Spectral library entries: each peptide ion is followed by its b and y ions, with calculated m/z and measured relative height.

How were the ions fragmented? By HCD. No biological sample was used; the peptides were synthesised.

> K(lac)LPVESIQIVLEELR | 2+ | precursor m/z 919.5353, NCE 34
175.119 8 y1
288.203 11 y2
314.207 12 b2
411.260 4 b3
417.246 7 y3
510.329 1 b4
546.288 7 y4
639.371 2 b5
659.372 15 y5
726.403 1 b6
758.441 21 y6
762.935 6 y13 2+
871.525 21 y7
999.583 38 y8
1112.667 13 y9
1199.699 33 y10
1328.742 48 y11
1427.810 11 y12
1524.863 100 y13

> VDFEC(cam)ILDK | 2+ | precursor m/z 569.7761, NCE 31
147.113 57 y1
215.103 78 b2
262.140 52 y2
362.171 11 b3
375.224 50 y3
462.728 13 y7 2+
488.308 16 y4
648.339 64 y5
651.244 1 b5
764.328 3 b6
777.381 52 y6
924.450 100 y7
1039.476 90 y8

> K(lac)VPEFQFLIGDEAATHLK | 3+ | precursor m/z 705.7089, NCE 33
147.113 17 y1
260.197 10 y2
300.192 34 b2
337.181 5 b5 2+
397.256 13 y3
474.745 4 b7 2+
498.303 15 y4
526.287 5 b4
531.287 15 b8 2+
569.341 12 y5
640.378 10 y6
801.414 22 b6
884.447 15 y8
908.467 16 y16 2+
941.469 100 y9
948.483 20 b7
1054.553 58 y10
1061.567 5 b8
1167.637 31 y11
1314.705 21 y12
1589.832 5 y14

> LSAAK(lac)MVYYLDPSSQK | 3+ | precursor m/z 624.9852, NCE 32
138.089 1 y2 2+
147.113 11 y1
201.123 12 b2
272.160 14 b3
273.648 13 y5 2+
275.171 4 y2
331.161 6 y6 2+
343.198 12 b4
362.203 11 y3
387.215 8 b7 2+
449.235 6 y4
543.314 22 b5
546.288 100 y5
550.278 1 b9 2+
606.820 1 b10 2+
661.315 38 y6
674.354 11 b6
773.423 11 b7
774.399 34 y7
801.398 1 y13 2+
936.486 9 b8
937.463 22 y8
1099.549 1 b9
1100.526 19 y9
1199.594 1 y10
1511.745 1 b13

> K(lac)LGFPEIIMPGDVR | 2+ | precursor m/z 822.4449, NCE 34
175.119 7 y1
274.187 65 y2
314.207 29 b2
371.229 63 b3
446.236 1 y4
518.297 5 b4
543.289 23 y5
563.800 2 y10 2+
674.329 13 y6
744.393 1 b6
787.413 18 y7
857.477 2 b7
900.497 13 y8
1029.540 6 y9
1126.593 100 y10
1273.661 6 y11
1330.682 29 y12
1443.766 3 y13

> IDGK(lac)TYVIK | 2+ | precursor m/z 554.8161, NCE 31
147.113 50 y1
229.118 54 b2
260.197 30 y2
286.140 10 b3
359.265 13 y3
412.250 3 y6 2+
440.761 4 y7 2+
486.256 5 b4
498.274 2 y8 2+
522.329 20 y4
587.304 5 b5
623.376 39 y5
750.367 4 b6
823.492 6 y6
849.435 4 b7
880.514 67 y7
962.519 1 b8
995.541 100 y8

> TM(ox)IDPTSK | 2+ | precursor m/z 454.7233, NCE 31
147.113 34 y1
234.145 30 y2
249.090 34 b2
335.193 16 y3
362.174 7 b3
404.199 7 y7 2+
432.245 100 y4
477.201 8 b4
547.272 27 y5
574.254 2 b5
660.356 74 y6
675.302 1 b6
762.334 2 b7
807.392 12 y7

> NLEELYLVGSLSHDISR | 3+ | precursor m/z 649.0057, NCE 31
175.119 8 y1
228.134 49 b2
262.151 10 y2
314.164 4 y5 2+
357.177 22 b3
357.680 2 y6 2+
375.235 12 y3
414.222 6 y7 2+
457.738 2 y8 2+
486.219 12 b4
486.249 31 y9 2+
490.262 12 y4
535.783 27 y10 2+
592.325 17 y11 2+
599.304 3 b5
627.321 14 y5
673.857 18 y12 2+
714.353 28 y6
730.399 13 y13 2+
762.367 1 b6
794.920 7 y14 2+
827.437 13 y7
859.441 14 y15 2+
875.451 3 b7
885.949 1 b16 2+
914.469 10 y8
915.983 1 y16 2+
971.490 100 y9
1070.559 54 y10
1183.643 28 y11
1346.706 4 y12
1459.790 1 y13
1588.833 1 y14

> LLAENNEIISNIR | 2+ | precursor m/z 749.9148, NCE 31
175.119 44 y1
227.175 90 b2
288.203 11 y2
298.213 27 b3
402.246 9 y3
422.748 5 y7 2+
427.255 6 b4
489.278 71 y4
536.791 8 y9 2+
541.298 3 b5
602.362 100 y5
655.341 3 b6
715.446 80 y6
784.384 10 b7
844.489 31 y7
897.468 2 b8
958.532 20 y8
1010.552 2 b9
1072.575 76 y9
1201.617 44 y10
1272.654 62 y11
1385.738 5 y12

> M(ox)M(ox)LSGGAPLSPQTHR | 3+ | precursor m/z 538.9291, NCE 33
156.593 1 y2 2+
175.119 15 y1
207.116 1 y3 2+
271.146 1 y4 2+
295.078 16 b2
312.178 5 y2
319.672 39 y5 2+
363.188 12 y6 2+
408.162 6 b3
413.226 14 y3
419.730 1 y7 2+
468.257 21 y8 2+
495.194 3 b4
503.775 1 y9 2+
532.286 1 y10 2+
541.284 13 y4
552.216 1 b5
560.797 2 y11 2+
604.313 5 y12 2+
609.237 11 b6
638.337 100 y5
660.855 2 y13 2+
680.274 56 b7
725.369 68 y6
734.372 1 y14 2+
777.327 1 b8
838.453 20 y7
890.411 2 b9
935.506 26 y8
977.443 1 b10
1006.543 1 y9
1063.564 1 y10
1120.586 2 y11
1207.618 1 y12

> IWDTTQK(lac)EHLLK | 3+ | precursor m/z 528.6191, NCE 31
147.113 100 y1
255.674 3 y4 2+
260.197 60 y2
300.171 49 b2
320.195 1 y5 2+
373.281 36 y3
415.198 11 b3
420.253 4 y6 2+
473.237 1 b7 2+
484.282 13 y7 2+
510.340 36 y4
516.245 3 b4
534.806 39 y8 2+
585.330 39 y9 2+
606.288 2 b9 2+
617.293 2 b5
639.382 34 y5
642.843 86 y10 2+
662.830 2 b10 2+
719.372 5 b11 2+
735.883 53 y11 2+
745.352 1 b6
839.499 48 y6
945.468 1 b7
967.557 29 y7
1068.605 26 y8
1074.510 1 b8
1169.652 15 y9
1211.569 4 b9
1284.679 9 y10
1324.653 3 b10